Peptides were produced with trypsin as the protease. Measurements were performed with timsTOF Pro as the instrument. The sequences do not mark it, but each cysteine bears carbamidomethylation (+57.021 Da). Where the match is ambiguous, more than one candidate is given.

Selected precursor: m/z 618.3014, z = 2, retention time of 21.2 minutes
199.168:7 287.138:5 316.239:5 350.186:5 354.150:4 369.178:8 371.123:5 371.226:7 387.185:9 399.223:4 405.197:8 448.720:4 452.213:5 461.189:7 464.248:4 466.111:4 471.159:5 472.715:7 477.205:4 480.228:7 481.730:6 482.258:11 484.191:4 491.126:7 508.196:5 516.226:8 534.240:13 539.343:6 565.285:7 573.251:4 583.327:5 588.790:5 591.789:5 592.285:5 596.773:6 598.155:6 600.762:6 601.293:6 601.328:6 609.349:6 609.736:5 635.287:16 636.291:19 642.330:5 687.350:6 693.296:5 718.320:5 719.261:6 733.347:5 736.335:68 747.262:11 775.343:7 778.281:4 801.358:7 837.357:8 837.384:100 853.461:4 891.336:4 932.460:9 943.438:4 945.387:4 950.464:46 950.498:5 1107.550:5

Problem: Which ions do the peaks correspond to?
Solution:
405.20,y3
534.24,y4
635.29,y5
736.34,y6
837.38,y7
950.46,y8
399.22,b4
387.19,y3-18
516.23,y4-18
718.32,y6-18
932.46,y8-18
482.26,b5-18
371.23,a4
461.19,internal-TTEE

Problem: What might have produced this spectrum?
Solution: EGVLTTTEEEK
Chance of being right: 0.99